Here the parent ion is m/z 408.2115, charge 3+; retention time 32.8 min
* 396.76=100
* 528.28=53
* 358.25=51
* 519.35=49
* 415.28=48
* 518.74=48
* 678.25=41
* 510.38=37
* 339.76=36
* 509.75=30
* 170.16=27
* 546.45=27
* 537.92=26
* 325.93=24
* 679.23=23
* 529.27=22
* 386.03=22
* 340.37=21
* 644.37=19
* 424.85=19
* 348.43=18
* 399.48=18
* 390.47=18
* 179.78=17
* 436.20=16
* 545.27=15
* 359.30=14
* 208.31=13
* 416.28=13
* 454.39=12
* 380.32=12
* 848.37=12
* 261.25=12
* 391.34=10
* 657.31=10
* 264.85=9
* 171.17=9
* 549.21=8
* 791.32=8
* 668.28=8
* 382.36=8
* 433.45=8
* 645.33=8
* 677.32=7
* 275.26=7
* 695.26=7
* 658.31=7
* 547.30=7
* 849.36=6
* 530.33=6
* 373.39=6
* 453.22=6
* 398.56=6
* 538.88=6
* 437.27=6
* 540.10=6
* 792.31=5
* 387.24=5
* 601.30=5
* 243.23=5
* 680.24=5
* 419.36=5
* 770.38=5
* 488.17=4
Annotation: y3 261.25 | y4 358.25 | y4^2+ 179.78 | y5 415.28 | y5^2+ 208.31 | y6 528.28 | y6^2+ 264.85 | y7 657.31 | y8 770.38 | y8^2+ 386.03 | y9^2+ 454.39 | y10^2+ 518.74 | b3 453.22 | b5 695.26 | b5^2+ 348.43 | b7^2+ 433.45 | b9^2+ 510.38 | y3-H2O 243.23 | b5-H2O 677.32 | y4 M+1 359.30 | y5 M+1 416.28 | y6 M+1 529.27
Likeliest peptide: WEHLELGPGGK
Posterior probability: 99%
Mods: none | Molecular formula: C56H83N15O16 | Mass error: -1.3 ppm | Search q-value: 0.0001 | Protein match: KOW domain-containing protein (CHLRE_16g652550v5, A8J9D9) | Residues: 52-62 | Organism: Chlamydomonas reinhardtii

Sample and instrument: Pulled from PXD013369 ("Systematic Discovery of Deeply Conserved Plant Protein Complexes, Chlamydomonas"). Taxon: Chlamydomonas reinhardtii. Co-fractionation mass spectrometry (CF-MS) of Chlamydomonas reinhardtii native protein extracts, used to find conserved plant protein complexes. Whole-organism extract of strain UTEX 90 was separated by size exclusion and by ion exchange chromatography. An attempted nuclear extract of the cell-wall-less strain UTEX 2337 was separated by size exclusion. Each fraction was analysed by LC-MS/MS. The peptides come from proteins digested with trypsin. The fragmentation method was CID. Expect fragment mass errors of up to 0.5 m/z.